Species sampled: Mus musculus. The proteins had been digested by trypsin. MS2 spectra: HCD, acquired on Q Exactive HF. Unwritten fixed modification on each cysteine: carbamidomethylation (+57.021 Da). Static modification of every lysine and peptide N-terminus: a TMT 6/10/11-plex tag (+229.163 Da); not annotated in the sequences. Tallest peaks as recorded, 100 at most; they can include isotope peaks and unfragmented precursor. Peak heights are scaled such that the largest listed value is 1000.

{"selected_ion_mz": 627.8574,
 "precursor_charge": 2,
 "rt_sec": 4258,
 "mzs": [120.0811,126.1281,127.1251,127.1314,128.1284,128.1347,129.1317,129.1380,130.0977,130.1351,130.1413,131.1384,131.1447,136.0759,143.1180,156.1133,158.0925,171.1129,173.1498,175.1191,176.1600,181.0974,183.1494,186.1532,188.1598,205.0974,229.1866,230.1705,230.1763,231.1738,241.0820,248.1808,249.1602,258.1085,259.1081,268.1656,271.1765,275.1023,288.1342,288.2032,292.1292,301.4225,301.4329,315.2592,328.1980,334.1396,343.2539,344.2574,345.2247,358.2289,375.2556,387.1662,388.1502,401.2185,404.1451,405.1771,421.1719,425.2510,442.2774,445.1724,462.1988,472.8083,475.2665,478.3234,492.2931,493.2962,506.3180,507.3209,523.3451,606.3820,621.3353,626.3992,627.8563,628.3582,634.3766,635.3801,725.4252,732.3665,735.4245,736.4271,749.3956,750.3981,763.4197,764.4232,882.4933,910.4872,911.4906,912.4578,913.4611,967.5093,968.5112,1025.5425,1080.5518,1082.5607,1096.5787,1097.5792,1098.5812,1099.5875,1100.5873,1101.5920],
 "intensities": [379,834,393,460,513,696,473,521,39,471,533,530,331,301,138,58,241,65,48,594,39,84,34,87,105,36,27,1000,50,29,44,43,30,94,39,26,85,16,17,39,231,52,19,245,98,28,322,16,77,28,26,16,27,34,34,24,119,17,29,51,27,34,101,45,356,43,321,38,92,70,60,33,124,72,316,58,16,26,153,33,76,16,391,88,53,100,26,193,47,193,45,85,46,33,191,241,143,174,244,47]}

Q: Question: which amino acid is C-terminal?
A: Arginine, R.

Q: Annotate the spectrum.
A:
| m/z | ion |
|---|---|
| 175.1191 | y1 +R |
| 288.2032 | y2 +I |
| 345.2247 | y3 +G |
| 492.2931 | y4 +F |
| 621.3353 | y5 +E |
| 749.3956 | y6 +Q |
| 912.4578 | y7 +Y |
| 343.2539 | b1 +L |
| 506.3180 | b2 +Y |
| 634.3766 | b3 +Q |
| 763.4197 | b4 +E |
| 910.4872 | b5 +F |
| 967.5093 | b6 +G |
| 158.0925 | y1-NH3 |
| 271.1765 | y2-NH3 |
| 328.1980 | y3-NH3 |
| 475.2665 | y4-NH3 |
| 732.3665 | y6-NH3 |
| 315.2592 | a1 |
| 478.3234 | a2 |
| 606.3820 | a3 |
| 735.4245 | a4 |
| 882.4933 | a5 |
| 627.8563 | prec 2+ |
| 143.1180 | internal GI-CO |
| 171.1129 | internal GI |
| 205.0974 | internal FG |
| 258.1085 | internal QE |
| 292.1292 | internal YQ |
| 334.1396 | internal EFG |
| 387.1662 | internal QEF-H2O |
| 405.1771 | internal QEF |
| 421.1719 | internal YQE |
| 462.1988 | internal QEFG |
| 120.0811 | immonium F |
| 136.0759 | immonium Y |
| 230.1705 | tag ion |
| 126.1281 | reporter ion |
| 127.1251 | reporter ion |
| 127.1314 | reporter ion |
| 128.1284 | reporter ion |
| 128.1347 | reporter ion |
| 129.1317 | reporter ion |
| 129.1380 | reporter ion |
| 130.1351 | reporter ion |
| 130.1413 | reporter ion |
| 131.1384 | reporter ion |
| 131.1447 | reporter ion |
| 231.1738 | tag ion isotope |
| 344.2574 | b1 isotope |
| 493.2962 | y4 isotope |
| 507.3209 | b2 isotope |
| 628.3582 | prec 2+ isotope |
| 635.3801 | b3 isotope |
| 736.4271 | a4 isotope |
| 750.3981 | y6 isotope |
| 764.4232 | b4 isotope |
| 911.4906 | b5 isotope |
| 913.4611 | y7 isotope |
| 968.5112 | b6 isotope |

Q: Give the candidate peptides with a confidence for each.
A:
1) LYQEFGIR | near certain

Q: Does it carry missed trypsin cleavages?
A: Zero missed sites.

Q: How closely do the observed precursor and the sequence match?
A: Taking 627.8558 as the calculated m/z, the error equals +2.5 ppm.

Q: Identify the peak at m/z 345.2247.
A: That's y3 at m/z 345.2247, in other words the last 3 residues (GIR), charge 1+.